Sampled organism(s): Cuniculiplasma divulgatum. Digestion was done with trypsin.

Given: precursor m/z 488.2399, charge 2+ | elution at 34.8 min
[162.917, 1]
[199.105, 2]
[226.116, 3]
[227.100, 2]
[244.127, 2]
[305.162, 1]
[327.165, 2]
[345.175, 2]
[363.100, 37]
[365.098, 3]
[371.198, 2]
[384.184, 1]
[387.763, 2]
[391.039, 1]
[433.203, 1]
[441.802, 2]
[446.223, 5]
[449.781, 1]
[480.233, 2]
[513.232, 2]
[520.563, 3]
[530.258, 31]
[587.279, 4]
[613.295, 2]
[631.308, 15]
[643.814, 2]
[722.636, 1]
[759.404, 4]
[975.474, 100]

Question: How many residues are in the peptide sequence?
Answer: It has 8 residues.

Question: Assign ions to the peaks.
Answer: y(3) +EER = 433.203 | y(4) +P = 530.258 | y(5) +T = 631.308 | y(6) +K = 759.404 | b(3) +TDK = 345.175 | b(4) +T = 446.223 | y(4)-NH3 = 513.232 | y(5)-H2O = 613.295 | y(6)-H2O(2+) = 371.198 | b(3)-H2O = 327.165 | precursor = 975.474

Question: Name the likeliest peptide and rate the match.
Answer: TDKTPEER (confidence 0.99)

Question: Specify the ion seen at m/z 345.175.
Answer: The peak at m/z 345.175 is assigned to b(3), which represents the first 3 residues (TDK), charge 1+.

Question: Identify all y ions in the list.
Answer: y3, y4, y5 and y6.